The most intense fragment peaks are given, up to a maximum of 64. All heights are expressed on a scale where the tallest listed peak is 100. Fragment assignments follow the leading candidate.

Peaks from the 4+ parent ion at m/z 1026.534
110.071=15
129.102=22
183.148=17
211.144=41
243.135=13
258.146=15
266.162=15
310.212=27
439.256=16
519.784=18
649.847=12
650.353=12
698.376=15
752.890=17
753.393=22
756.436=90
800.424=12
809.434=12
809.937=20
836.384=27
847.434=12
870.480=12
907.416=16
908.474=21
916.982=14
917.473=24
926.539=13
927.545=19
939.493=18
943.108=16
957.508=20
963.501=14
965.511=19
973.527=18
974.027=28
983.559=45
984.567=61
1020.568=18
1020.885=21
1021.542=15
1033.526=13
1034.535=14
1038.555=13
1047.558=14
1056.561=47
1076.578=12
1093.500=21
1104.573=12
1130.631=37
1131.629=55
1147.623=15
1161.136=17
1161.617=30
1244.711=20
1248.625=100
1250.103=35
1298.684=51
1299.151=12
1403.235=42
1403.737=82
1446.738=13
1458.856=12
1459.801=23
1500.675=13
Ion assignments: {"110.071": "H immonium", "129.102": "y1-H2O", "258.146": "b3", "310.212": "int. PLV", "439.256": "int. VIEP", "519.784": "b12-H2O^2", "649.847": "b14^2", "650.353": "b14^2 M+1", "698.376": "b15^2", "836.384": "y8", "870.480": "b10", "907.416": "y9", "939.493": "b11-H2O", "957.508": "b11", "1038.555": "b12-H2O", "1056.561": "b12", "1093.500": "y10", "1248.625": "y23^2", "1298.684": "b14", "1403.235": "y26^2", "1403.737": "y26^2 M+1"}
Candidates, best first:
1. SAVAGLGKDASVIEPLVPVDLVVDHSVQVDWAGCTDALEK	0.90
Modified residues: none
Monoisotopic mass: 4102.0933 Da
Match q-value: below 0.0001

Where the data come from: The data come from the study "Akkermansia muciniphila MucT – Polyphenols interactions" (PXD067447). The sample was taken from Akkermansia muciniphila ATCC BAA-835. Sample details: strain: MucT (ATCC BAA-835); material: cells; medium: basal medium; treatment: vehicle control; time: 21 h. Proteins were cut into peptides with trypsin. These are HCD spectra acquired on Orbitrap Exploris 480.